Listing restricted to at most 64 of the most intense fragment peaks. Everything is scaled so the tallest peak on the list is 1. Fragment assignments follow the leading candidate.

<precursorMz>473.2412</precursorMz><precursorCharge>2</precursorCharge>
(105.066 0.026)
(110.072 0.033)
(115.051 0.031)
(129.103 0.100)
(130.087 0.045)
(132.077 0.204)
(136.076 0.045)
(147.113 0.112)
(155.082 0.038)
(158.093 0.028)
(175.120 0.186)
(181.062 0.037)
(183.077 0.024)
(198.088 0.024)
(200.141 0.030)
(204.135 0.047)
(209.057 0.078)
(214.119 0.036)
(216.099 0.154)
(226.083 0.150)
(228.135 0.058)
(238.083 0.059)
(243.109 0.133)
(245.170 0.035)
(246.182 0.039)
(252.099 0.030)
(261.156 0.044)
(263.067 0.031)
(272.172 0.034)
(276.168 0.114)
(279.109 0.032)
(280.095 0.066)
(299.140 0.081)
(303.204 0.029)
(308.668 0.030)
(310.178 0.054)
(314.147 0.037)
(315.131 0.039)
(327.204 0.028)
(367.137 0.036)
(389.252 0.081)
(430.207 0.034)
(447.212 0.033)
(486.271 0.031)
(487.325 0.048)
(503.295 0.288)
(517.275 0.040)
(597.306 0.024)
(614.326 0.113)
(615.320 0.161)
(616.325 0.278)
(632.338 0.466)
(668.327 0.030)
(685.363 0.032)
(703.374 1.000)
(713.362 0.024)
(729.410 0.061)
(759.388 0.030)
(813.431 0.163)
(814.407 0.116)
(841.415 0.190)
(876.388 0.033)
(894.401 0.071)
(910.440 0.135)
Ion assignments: no assignments
First choice: no confident match

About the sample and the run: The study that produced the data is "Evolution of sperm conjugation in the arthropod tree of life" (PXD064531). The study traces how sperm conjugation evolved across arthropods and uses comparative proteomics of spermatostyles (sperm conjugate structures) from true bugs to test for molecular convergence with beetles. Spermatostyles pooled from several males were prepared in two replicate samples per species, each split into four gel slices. Recorded for this sample: organism: Cuerna striata; material: spermatostyles (pooled from several males); extract: SDS-PAGE gel slice, in-gel tryptic digest; fraction: gel slice 2. Proteins were proteolysed with trypsin. Instrument used: Orbitrap Fusion Lumos.